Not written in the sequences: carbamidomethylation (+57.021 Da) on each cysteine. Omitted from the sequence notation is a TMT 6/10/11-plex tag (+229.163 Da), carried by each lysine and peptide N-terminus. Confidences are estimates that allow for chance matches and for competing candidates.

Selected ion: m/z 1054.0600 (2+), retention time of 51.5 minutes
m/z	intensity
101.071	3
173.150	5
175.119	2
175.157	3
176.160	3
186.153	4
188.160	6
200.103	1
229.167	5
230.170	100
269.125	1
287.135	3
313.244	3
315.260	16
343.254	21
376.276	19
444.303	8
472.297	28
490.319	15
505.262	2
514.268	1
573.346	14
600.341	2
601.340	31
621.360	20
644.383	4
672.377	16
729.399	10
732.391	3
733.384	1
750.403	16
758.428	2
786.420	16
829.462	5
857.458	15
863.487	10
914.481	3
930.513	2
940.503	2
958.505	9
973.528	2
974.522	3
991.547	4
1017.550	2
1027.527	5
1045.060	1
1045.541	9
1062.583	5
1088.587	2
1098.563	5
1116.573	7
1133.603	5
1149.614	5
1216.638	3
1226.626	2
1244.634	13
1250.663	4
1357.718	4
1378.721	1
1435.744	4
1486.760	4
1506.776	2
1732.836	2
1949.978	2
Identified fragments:
| m/z | ion |
|---|---|
| 101.07 | Imm-Q |
| 200.10 | internal AQ |
| 230.17 | intact tag |
| 269.13 | internal SAQ-H2O |
| 287.14 | internal SAQ |
| 315.26 | a1 |
| 343.25 | b1 |
| 376.28 | y1 |
| 444.30 | a2 |
| 472.30 | b2 |
| 490.32 | y2 |
| 573.35 | a3 |
| 601.34 | b3 |
| 621.36 | y3 |
| 644.38 | a4 |
| 672.38 | b4 |
| 729.40 | b5 |
| 732.39 | y4-H2O |
| 750.40 | y4 |
| 758.43 | a6 |
| 786.42 | b6 |
| 829.46 | a7 |
| 857.46 | b7 |
| 863.49 | y5 |
| 930.51 | a8 |
| 940.50 | b8-H2O |
| 958.51 | b8 |
| 973.53 | y6-H2O |
| 974.52 | y6-NH3 |
| 991.55 | y6 |
| 1027.53 | b9-H2O |
| 1045.06 | precursor-H2O²⁺ |
| 1045.54 | b9 |
| 1062.58 | y7 |
| 1088.59 | a10 |
| 1098.56 | b10-H2O |
| 1116.57 | b10 |
| 1149.61 | y8 |
| 1216.64 | a11 |
| 1226.63 | b11-H2O |
| 1244.63 | b11 |
| 1250.66 | y9 |
| 1357.72 | b12 |
| 1378.72 | y11 |
| 1435.74 | y12 |
| 1486.76 | b13 |
| 1506.78 | y13 |
Best candidate: LEEAGGATSAQIEMNK, probability 0.99
Modified residues: only the fixed ones
Molecular formula: C83[13C]8H153N21[15N]2O31S
Precursor mass error: +1.0 ppm
Bonds covered: 15 of 15
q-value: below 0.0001
Observed mass: 2106.105 Da

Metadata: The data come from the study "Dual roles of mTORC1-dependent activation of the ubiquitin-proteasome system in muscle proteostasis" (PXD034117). Origin (species): Mus musculus. Experimental condition: material: skeletal muscle. Enzyme: trypsin. Instrument used: Q Exactive HF.